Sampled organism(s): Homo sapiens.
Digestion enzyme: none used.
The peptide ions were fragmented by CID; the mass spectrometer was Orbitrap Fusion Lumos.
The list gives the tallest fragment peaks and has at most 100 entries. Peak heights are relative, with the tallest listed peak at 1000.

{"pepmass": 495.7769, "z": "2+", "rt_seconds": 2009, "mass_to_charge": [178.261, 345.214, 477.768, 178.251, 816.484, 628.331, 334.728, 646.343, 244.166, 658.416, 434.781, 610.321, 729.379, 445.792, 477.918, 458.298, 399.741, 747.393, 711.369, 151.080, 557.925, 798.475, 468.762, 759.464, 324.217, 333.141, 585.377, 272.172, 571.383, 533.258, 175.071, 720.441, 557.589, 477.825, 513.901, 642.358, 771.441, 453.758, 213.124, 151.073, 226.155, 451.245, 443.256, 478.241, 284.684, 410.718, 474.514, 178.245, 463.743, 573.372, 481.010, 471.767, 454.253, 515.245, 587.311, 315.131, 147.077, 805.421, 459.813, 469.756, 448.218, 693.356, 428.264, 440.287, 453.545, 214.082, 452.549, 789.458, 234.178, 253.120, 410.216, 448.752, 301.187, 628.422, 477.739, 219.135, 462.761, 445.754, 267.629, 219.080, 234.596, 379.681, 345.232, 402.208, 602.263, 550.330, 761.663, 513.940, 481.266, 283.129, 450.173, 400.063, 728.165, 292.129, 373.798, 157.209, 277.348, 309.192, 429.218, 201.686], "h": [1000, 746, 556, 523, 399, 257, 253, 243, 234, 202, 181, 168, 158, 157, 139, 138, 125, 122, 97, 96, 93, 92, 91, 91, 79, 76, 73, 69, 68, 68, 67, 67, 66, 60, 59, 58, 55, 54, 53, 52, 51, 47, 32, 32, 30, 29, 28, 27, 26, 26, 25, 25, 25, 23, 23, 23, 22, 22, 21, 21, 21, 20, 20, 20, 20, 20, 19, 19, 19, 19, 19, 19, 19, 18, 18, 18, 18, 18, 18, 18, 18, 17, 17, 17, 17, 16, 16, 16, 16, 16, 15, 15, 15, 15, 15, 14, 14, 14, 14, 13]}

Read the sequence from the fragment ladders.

The precursor ion (m/z 495.7769, charge 2+) has a neutral mass of 989.539 Da.

y series, read from the C-terminus, starting from water plus a proton (19.018):
y2 244.166: +225.148 = a gap, perhaps K + P
y3 345.214: +101.048 = T
y4 458.298: +113.084 = L/I
y5 571.383: +113.085 = L/I
y6 658.416: +87.033 = S
y7 759.464: +101.048 = T
y8 816.484: +57.020 = G
What is left from the last y ion to MH+: 174.06 = a gap, perhaps A + C, or S + S

The b ions, taken from the N-terminus, build up from a proton (1.007):
b2 175.071: +174.064 = a gap, perhaps A + C, or S + S
b4 333.141: +158.070 = a gap, perhaps A + S, or G + T
b6 533.258: +200.117 = a gap, perhaps L/I + S, or T + V
b7 646.343: +113.085 = L/I
b8 747.393: +101.050 = T
Gap from the last b ion to MH+ - H2O: 225.14 = a gap, perhaps K + P

Result: <gap 174.064>GTSLLT<gap 225.148>, incomplete where a mass is shown. L stands for leucine or isoleucine, which have the same mass.

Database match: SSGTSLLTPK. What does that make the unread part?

SS weighs 174.064, for the gap of 174.064.
PK weighs 225.148, for the gap of 225.148.
Peptide mass: 989.539 Da (calculated).

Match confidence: 0.99
Peak annotations:
- a2, 147.077
- b2, 175.071
- b3-18, 214.082
- y2-18, 226.155
- y2, 244.166
- b4-18, 315.131
- b4, 333.141
- y3, 345.214
- y8-18^2+, 399.741
- y4-18, 440.287
- y9-18^2+, 443.256
- y4, 458.298
- b6-18, 515.245
- b6, 533.258
- y5, 571.383
- b7-18, 628.331
- b7, 646.343
- y6, 658.416
- b8-18, 729.379
- b8, 747.393
- y7, 759.464
- y8-18, 798.475
- y8, 816.484